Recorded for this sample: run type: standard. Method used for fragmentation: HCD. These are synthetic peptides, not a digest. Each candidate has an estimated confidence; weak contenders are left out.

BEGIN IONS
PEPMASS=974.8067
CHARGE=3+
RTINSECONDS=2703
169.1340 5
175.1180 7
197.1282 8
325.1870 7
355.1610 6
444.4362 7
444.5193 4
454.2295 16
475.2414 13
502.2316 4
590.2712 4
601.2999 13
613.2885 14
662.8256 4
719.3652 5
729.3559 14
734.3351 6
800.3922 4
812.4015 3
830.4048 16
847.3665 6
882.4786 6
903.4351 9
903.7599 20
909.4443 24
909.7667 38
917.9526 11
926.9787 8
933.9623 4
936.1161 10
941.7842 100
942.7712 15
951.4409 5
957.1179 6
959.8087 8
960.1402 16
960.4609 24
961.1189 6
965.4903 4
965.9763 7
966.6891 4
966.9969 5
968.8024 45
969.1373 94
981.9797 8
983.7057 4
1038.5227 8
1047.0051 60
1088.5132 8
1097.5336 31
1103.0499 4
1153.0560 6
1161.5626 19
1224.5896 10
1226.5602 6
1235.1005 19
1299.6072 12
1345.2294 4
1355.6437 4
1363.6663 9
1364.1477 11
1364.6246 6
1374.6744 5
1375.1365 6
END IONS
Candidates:
1. VPQEFQTPEQATELVHQLQEDYHR: 0.98
Modifications: none | Chemical formula: C128H192N36O43 | Calculated mass: 2921.3944 Da | Backbone bonds with an ion: 17 of 23 | Measured neutral mass: 2921.398 Da | Residues the ladder does not order: P8-E9, Q10-E13, Q19-E20, Y22-H23
Annotation:
- a2, 169.1340
- y1, 175.1180
- b2, 197.1282
- b3, 325.1870
- int(PQE), 355.1610
- b4, 454.2295
- y3, 475.2414
- int(PQEF), 502.2316
- y4, 590.2712
- b5, 601.2999
- y9++, 613.2885
- y10++, 662.8256
- y11++, 719.3652
- b6, 729.3559
- b7-H2O, 812.4015
- b7, 830.4048
- y6, 847.3665
- b8-H2O, 909.4443
- b16++, 917.9526
- y15++, 933.9623
- y23+++, 941.7842
- y7, 960.4609
- precursor-H2O+++, 968.8024
- precursor-NH3+++, 969.1373
- b17++, 981.9797
- b18++, 1038.5227
- y17++, 1047.0051
- y8, 1088.5132
- y18++, 1097.5336
- y19-NH3++, 1153.0560
- y19++, 1161.5626
- b21++, 1224.5896
- y20++, 1235.1005
- y21++, 1299.6072